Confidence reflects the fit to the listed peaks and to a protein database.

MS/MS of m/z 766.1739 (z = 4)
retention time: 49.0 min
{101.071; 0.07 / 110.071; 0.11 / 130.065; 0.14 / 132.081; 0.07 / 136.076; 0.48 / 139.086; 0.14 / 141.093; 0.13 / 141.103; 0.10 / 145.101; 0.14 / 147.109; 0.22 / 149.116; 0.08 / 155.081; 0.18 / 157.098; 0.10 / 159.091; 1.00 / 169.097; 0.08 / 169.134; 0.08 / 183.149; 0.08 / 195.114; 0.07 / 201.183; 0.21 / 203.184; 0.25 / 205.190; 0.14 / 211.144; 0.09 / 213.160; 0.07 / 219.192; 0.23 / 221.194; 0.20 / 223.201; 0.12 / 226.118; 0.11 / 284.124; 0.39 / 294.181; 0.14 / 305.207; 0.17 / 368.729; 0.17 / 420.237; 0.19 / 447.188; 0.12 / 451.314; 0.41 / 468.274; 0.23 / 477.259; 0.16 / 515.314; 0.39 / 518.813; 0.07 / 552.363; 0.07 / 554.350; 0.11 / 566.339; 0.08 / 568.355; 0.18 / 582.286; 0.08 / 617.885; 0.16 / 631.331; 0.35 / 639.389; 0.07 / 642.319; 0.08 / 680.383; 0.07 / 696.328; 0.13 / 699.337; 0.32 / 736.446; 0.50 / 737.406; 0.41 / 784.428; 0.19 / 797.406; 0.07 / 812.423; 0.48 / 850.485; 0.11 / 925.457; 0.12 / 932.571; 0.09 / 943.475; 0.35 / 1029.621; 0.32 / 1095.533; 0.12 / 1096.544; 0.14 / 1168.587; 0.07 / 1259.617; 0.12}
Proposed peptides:
* [iTRAQ8plex]-DGPGPSQPAGLGADNPLLAPPVPSTK[iTRAQ8plex] 90%
Mods: an iTRAQ 8-plex tag on the N-terminus and an iTRAQ 8-plex tag on K26 | Elemental formula: C122[13C]14H221N35[15N]2O42 | Monoisotopic mass: 3060.6705 Da | Precursor mass error: -1.3 ppm | Matched intensity: 31% | Protein: Protein transport protein sec16 (SEC16A, A0A452FD05) | Location: 1906-1931 | Neutral mass: 3060.666 Da
Assigned peaks:
| m/z | ion |
|---|---|
| 451.314 | y1 |
| 552.363 | y2 |
| 639.389 | y3 |
| 736.446 | y4 |
| 368.729 | y4 2+ |
| 932.571 | y6 |
| 1029.621 | y7 |
| 515.314 | y7 2+ |
| 420.237 | b1 |
| 477.259 | b2 |
| 631.331 | b4 |
| 943.475 | b7 |
| 1168.587 | b10 |
| 797.406 | b6-H2O |
| 925.457 | b7-H2O |
| 226.118 | internal-PAG |
| 294.181 | internal-PPV |
| 101.071 | imm(Q) |

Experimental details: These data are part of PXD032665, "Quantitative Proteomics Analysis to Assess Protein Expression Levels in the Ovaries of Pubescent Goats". This one is from Capra hircus. The sample was digested using trypsin. The peptides were measured on Q Exactive HF.